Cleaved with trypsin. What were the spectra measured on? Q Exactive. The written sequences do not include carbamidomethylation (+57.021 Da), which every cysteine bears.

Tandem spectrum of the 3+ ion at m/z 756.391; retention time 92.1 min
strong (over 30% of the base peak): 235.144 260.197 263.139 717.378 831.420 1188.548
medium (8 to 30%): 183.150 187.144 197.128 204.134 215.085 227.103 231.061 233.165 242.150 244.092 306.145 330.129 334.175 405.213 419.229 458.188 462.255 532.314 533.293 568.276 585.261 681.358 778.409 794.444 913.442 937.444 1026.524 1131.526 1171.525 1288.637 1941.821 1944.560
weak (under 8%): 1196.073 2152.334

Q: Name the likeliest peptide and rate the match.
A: YVAAYLLATLGGNENPSASDIK
Match probability: 99%
Also possible: none

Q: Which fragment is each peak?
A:
ion	m/z
a2	235.144
y7	717.378
b2	263.139
y12	1188.548
y8	831.420
y2	260.197
int PSASD	458.188
b3	334.175
int AAYL	419.229
b6	681.358
y4	462.255
y11	1131.526
int AAY	306.145
int NE	244.092
b4	405.213
b5	568.276
y5	533.293
y12-NH3	1171.525
b7	794.444
int VAA	242.150

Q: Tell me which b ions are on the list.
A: b2, b3, b4, b5, b6 and b7.

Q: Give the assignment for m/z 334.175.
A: m/z 334.175 = b3; the first 3 residues (YVA), charge 1+.

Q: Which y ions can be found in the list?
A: y2, y4, y5, y7, y8, y11 and y12.

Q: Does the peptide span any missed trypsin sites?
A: Missed sites: 0.